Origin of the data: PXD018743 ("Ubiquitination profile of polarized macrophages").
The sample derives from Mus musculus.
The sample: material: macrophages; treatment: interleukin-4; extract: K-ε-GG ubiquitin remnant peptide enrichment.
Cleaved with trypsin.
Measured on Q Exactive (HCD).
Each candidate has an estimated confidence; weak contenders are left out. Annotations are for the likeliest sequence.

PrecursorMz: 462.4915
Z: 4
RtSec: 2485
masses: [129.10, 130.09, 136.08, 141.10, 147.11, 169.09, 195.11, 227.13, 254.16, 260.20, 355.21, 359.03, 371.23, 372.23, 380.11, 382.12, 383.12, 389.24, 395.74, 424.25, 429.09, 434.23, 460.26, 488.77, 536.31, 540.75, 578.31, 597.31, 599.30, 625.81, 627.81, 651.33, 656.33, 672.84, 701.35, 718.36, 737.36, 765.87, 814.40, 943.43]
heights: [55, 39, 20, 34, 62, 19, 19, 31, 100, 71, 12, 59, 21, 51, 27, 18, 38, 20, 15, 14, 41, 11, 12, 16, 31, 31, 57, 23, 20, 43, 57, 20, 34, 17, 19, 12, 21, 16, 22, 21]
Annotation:
- y1 +K, 147.11
- y2 +I, 260.20
- y3 +E, 389.24
- y4 +F, 536.31
- y5 +D, 651.33
- y6 +Y, 814.40
- y7 +E, 943.43
- y8^2+ +H, 540.75
- y10^2+ +GI, 625.81
- b2 +RP, 254.16
- b3 +T, 355.21
- b10^2+, 656.33
- y1-H2O, 129.10
- y1-NH3, 130.09
- y3-H2O, 371.23
- imm Y, 136.08
Matches:
  RPTK[+114.0429]GIHEYDFEIK | 0.99
Formula: C83H127N23O25; Explained intensity: 48%; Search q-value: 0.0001; Precursor neutral mass: 1845.937 Da